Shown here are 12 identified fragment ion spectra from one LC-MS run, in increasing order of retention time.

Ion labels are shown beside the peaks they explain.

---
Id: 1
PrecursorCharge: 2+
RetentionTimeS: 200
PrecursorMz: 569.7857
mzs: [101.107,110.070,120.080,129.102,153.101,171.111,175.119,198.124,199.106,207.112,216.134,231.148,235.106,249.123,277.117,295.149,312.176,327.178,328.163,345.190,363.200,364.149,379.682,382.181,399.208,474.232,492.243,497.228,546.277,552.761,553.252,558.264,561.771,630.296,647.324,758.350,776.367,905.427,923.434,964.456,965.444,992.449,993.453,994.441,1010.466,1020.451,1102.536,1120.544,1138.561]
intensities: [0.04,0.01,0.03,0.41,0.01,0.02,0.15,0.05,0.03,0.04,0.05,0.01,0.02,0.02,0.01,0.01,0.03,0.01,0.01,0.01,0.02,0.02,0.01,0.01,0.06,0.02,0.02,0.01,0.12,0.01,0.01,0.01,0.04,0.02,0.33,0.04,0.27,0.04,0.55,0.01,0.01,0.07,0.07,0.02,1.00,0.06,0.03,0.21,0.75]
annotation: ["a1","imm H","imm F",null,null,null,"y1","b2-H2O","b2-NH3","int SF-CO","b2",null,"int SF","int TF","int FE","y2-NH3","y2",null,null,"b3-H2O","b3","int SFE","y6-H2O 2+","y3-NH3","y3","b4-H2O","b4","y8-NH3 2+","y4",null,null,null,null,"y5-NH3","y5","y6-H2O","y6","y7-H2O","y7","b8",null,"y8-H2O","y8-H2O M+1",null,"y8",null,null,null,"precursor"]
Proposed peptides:
1. KSFETFSHR | firm
Precursor neutral mass: 1137.557 Da
Order not shown by the fragments: none

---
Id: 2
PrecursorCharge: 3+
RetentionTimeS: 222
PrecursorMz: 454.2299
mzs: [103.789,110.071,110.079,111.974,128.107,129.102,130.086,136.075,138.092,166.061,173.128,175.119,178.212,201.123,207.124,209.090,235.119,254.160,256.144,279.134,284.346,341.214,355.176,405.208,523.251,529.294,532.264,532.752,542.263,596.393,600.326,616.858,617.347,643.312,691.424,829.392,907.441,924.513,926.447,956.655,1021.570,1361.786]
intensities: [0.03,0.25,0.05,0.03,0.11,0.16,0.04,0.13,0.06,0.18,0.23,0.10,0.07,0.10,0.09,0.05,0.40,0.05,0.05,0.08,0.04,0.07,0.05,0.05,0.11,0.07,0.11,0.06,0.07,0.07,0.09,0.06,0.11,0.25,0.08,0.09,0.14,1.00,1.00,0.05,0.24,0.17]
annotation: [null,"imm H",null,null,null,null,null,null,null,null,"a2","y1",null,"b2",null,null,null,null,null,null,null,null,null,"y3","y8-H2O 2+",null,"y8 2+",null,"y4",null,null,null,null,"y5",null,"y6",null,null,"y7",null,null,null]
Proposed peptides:
1. VTPHPWTHTER | firm
Precursor neutral mass: 1359.668 Da
Order not shown by the fragments: V1-T2, T9-E10

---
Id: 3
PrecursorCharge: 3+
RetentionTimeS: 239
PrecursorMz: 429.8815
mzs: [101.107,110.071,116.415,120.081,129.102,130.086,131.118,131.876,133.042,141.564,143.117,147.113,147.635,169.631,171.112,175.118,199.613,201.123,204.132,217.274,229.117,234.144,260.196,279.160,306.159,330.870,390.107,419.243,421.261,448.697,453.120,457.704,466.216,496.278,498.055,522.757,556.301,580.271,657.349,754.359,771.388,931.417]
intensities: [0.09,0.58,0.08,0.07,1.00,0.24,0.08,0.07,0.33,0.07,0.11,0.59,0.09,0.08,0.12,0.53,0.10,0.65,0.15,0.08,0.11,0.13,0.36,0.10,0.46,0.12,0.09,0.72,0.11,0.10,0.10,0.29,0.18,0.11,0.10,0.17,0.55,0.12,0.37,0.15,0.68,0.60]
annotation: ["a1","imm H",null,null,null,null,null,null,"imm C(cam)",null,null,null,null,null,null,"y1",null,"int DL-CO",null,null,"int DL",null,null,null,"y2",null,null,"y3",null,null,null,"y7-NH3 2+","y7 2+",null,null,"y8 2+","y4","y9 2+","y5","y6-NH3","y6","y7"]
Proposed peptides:
1. KDLC[Carbamidomethyl]NTHLMR | firm
Precursor neutral mass: 1286.623 Da
Order not shown by the fragments: none

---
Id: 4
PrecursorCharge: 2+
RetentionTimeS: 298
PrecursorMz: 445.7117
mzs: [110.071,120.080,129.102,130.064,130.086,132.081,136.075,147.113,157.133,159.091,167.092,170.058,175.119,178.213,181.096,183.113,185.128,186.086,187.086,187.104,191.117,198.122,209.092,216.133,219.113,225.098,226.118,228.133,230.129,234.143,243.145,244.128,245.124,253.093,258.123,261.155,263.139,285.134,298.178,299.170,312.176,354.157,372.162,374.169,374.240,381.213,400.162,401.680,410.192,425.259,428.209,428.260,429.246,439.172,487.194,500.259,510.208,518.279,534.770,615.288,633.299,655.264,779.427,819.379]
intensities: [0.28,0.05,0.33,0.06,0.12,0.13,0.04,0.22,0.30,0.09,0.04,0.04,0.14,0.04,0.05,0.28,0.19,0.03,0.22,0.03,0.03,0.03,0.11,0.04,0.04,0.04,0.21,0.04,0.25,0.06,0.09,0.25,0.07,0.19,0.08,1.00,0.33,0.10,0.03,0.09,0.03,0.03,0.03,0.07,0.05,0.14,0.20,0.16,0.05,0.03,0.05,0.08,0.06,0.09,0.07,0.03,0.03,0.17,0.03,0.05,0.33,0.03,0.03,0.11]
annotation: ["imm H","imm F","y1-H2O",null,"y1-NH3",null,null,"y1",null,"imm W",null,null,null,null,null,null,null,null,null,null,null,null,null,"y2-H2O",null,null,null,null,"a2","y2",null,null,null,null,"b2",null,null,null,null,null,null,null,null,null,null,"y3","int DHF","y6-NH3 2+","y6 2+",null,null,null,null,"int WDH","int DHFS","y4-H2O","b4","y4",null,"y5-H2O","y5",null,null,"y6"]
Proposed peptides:
1. AWDHFSK | firm
Precursor neutral mass: 889.409 Da
Order not shown by the fragments: none

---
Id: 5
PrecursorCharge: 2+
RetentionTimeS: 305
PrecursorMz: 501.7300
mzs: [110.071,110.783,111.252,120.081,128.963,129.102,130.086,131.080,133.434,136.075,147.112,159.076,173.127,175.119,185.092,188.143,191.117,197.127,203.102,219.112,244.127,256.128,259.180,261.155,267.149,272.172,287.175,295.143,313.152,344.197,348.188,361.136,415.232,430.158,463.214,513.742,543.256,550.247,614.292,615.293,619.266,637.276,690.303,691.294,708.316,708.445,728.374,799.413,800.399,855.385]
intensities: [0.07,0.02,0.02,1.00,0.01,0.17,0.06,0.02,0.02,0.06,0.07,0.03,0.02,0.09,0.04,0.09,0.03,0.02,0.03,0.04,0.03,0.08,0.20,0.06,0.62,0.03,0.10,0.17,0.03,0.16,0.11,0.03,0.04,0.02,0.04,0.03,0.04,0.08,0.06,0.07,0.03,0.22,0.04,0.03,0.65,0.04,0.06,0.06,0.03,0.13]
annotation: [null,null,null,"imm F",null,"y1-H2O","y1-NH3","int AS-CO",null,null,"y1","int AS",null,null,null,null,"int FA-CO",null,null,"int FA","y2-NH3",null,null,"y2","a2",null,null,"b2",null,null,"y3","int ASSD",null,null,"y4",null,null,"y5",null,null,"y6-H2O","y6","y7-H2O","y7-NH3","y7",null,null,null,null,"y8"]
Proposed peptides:
1. FFASSDSNK | firm
Precursor neutral mass: 1001.445 Da
Order not shown by the fragments: none

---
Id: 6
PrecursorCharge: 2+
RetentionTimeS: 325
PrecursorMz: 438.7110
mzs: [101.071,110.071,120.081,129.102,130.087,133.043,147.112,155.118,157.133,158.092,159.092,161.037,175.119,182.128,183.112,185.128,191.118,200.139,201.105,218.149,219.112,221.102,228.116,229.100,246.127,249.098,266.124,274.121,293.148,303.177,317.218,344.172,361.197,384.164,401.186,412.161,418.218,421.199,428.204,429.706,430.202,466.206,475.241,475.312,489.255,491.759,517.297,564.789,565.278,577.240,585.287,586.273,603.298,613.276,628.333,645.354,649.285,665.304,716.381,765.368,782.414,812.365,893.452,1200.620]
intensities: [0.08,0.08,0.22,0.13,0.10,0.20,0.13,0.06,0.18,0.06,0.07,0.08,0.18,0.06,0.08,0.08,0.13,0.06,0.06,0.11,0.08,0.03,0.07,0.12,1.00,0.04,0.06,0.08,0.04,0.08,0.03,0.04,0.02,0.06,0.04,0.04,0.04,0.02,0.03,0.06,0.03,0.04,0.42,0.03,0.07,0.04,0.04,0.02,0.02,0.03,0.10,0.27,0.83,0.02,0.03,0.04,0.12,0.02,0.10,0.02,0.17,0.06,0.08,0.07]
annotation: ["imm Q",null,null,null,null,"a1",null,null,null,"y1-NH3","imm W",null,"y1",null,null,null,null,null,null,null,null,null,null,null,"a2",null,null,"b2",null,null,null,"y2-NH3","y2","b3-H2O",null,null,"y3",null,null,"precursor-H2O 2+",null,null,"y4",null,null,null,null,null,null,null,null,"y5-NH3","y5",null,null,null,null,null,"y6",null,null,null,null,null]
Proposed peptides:
1. C[Carbamidomethyl]IQGGWR | firm
Precursor neutral mass: 875.407 Da
Order not shown by the fragments: none

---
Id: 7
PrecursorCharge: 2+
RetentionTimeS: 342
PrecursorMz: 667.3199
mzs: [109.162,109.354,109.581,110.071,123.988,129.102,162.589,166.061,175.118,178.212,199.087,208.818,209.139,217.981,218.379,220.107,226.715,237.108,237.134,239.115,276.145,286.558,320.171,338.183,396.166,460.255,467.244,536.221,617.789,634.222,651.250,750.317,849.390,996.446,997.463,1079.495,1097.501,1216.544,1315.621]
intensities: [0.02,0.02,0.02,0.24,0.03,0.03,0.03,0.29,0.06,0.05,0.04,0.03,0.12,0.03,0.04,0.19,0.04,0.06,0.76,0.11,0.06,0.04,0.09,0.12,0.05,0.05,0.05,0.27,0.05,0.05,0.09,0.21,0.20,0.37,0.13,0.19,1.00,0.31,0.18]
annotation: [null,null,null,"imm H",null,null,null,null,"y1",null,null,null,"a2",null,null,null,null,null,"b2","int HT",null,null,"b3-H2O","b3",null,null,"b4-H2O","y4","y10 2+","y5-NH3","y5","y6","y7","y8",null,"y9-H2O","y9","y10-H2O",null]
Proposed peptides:
1. VHTFVVDC[Carbamidomethyl]SNR | firm
Precursor neutral mass: 1332.625 Da
Order not shown by the fragments: C8-N10

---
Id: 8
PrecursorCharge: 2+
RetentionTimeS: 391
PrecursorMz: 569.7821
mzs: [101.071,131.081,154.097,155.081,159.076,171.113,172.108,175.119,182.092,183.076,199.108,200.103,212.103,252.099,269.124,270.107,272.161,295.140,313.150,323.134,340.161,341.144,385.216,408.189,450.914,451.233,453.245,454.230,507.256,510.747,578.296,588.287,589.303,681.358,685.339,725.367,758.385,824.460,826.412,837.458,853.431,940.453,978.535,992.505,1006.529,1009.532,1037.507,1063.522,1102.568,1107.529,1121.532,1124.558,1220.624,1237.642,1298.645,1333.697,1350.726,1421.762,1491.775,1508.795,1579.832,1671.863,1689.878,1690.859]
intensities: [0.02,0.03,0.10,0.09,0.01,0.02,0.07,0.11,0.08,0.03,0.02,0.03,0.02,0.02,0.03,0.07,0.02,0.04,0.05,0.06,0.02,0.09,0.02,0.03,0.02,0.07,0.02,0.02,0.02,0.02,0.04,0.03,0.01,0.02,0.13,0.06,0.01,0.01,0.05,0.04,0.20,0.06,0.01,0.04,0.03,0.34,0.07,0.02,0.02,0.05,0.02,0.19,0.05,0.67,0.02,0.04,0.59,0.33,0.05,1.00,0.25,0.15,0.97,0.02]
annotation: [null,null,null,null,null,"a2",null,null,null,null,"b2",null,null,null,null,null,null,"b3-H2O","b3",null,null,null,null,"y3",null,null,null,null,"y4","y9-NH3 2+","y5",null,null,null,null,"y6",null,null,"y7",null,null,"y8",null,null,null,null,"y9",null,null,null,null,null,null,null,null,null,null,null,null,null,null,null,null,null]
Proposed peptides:
1. TPNTFAVC[Carbamidomethyl]TK | good
Precursor neutral mass: 1137.550 Da
Order not shown by the fragments: C8-K10

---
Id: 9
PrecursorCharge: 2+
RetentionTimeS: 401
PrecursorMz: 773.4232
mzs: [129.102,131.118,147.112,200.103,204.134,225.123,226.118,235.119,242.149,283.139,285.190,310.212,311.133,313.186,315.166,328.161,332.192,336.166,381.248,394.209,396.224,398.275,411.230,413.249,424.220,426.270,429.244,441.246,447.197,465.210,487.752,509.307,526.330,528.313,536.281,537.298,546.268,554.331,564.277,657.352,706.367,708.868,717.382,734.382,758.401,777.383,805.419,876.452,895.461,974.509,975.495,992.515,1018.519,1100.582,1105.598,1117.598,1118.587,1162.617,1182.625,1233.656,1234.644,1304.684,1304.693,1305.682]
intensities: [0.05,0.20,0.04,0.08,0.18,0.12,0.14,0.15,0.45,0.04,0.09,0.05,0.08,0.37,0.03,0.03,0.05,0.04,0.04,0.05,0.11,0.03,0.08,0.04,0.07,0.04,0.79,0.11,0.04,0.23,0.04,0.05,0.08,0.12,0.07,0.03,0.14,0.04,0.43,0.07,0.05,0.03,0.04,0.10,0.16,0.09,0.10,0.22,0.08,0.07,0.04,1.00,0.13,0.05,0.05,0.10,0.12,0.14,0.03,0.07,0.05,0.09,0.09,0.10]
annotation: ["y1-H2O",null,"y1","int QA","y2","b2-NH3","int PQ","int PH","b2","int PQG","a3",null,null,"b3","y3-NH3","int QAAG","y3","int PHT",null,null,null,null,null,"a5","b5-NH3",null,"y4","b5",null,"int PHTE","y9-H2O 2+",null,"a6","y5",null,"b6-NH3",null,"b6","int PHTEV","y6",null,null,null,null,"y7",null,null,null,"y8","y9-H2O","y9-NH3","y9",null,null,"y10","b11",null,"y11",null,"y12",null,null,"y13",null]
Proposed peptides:
1. LQAAGLPHTEVPQGK | firm
Precursor neutral mass: 1544.832 Da
Order not shown by the fragments: L1-Q2

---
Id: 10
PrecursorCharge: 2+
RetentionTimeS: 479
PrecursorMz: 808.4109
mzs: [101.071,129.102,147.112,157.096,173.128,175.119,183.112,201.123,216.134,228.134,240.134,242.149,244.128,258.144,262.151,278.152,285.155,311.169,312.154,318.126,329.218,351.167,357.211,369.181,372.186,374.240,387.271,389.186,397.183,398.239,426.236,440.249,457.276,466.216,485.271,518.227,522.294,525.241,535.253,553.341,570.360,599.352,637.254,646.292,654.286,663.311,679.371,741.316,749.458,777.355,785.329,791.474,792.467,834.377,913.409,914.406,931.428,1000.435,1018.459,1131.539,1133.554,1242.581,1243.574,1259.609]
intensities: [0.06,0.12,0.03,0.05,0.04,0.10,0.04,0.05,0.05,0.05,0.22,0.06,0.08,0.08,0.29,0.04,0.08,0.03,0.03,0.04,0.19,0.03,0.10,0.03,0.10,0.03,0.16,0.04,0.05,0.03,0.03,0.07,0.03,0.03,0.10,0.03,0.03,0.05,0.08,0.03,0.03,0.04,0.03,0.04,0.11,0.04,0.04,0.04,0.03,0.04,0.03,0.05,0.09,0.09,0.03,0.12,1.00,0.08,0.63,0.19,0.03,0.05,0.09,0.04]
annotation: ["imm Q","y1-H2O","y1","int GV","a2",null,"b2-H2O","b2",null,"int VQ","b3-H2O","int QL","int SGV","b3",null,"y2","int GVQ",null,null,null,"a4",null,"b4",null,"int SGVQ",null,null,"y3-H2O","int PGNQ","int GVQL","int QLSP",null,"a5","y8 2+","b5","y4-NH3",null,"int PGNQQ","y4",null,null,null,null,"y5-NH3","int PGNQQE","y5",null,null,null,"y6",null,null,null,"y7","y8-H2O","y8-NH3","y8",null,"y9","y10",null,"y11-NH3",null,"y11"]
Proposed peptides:
1. LSGVQLSPGNQQEMK | firm
Precursor neutral mass: 1614.807 Da
Order not shown by the fragments: L1-S2, Q12-E13

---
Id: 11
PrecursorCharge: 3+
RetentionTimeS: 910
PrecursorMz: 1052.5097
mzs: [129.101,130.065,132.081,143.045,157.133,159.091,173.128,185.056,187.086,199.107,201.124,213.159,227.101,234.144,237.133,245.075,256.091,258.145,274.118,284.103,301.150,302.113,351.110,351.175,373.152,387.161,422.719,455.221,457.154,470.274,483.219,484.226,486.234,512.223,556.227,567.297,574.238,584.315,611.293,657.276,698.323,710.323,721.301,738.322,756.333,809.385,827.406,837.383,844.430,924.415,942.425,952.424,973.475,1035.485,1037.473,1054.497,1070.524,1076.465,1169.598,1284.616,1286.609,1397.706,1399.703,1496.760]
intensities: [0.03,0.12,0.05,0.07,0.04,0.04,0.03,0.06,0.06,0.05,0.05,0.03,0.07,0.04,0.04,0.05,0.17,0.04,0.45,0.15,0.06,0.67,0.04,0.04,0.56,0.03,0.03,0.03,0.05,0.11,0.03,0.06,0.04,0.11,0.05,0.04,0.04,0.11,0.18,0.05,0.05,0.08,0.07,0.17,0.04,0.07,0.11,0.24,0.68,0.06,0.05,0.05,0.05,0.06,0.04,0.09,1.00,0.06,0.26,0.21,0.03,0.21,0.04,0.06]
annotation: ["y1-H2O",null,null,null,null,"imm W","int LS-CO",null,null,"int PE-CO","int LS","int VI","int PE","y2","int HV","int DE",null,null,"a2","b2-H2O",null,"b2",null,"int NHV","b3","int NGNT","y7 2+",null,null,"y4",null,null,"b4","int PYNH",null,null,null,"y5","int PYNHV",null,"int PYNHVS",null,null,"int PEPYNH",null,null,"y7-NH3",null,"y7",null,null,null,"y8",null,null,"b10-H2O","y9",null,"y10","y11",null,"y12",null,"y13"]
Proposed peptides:
1. DWALNGNTLSLDEETVIDVPEPYNHVSK | good
Precursor neutral mass: 3154.507 Da
Order not shown by the fragments: D1-W2, N5-T15, P22-Y23, H25-V26, S27-K28

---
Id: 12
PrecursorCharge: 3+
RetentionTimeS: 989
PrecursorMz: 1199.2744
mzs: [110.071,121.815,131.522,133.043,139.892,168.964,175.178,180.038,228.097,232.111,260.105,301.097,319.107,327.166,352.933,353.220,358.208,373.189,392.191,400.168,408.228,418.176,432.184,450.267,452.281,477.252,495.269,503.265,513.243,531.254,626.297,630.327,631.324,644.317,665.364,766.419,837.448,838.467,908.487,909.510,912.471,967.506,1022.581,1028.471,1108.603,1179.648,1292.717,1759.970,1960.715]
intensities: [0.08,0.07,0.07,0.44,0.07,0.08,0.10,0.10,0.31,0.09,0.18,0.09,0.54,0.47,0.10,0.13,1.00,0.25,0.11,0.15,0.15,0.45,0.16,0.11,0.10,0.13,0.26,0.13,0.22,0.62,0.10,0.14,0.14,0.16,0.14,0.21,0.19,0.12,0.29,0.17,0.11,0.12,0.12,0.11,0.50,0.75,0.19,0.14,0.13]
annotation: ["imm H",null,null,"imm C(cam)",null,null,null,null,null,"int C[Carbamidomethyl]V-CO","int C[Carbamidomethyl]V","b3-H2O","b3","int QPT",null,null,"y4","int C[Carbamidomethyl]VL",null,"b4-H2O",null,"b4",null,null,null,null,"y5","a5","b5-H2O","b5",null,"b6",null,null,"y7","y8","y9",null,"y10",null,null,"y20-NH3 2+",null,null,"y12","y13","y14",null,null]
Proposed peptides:
1. SAC[Carbamidomethyl]VLVSDILGSATGDVQPTM[Oxidation]NAIASLAATGLHPGGK | good
Precursor neutral mass: 3594.801 Da
Order not shown by the fragments: S1-C3, S7-A23, S26-L27, G31-L32, P34-K37

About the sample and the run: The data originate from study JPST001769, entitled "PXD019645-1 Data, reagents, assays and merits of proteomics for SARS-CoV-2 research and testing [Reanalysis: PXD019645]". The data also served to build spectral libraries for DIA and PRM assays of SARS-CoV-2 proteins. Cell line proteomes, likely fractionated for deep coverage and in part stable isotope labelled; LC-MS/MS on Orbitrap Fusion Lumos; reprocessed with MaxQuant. Digestion: trypsin. Spectra were acquired on Orbitrap Fusion Lumos.